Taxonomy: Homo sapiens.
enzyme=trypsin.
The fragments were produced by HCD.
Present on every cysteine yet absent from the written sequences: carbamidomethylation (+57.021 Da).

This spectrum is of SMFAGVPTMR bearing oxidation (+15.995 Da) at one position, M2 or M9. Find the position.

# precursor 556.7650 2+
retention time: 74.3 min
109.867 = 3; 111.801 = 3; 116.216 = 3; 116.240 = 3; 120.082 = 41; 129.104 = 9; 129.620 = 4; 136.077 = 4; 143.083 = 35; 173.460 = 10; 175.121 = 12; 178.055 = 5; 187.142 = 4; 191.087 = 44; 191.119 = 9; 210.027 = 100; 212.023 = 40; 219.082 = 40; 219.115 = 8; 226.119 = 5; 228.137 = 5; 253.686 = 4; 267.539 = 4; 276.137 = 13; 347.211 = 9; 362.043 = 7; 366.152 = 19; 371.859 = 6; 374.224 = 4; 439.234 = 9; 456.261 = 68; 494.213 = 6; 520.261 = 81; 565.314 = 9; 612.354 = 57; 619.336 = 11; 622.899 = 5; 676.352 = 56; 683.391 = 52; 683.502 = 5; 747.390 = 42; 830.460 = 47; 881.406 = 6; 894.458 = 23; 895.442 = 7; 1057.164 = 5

The modification resides on M9; written in full, SMFAGVPTM[Oxidation]R. On the basis of y4 at 520.261, y6 at 676.352 and y7 at 747.390, the site that fits is M9, not M2.

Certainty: almost certain, 99%
Peak assignments:
175.121: y1
520.261: y4
676.352: y6
747.390: y7
894.458: y8
219.082: b2
366.152: b3
494.213: b5
456.261: y4-CH4SO
612.354: y6-CH4SO
683.391: y7-CH4SO
830.460: y8-CH4SO
191.087: a2
228.137: int. AGV
276.137: int. FAG
120.082: imm F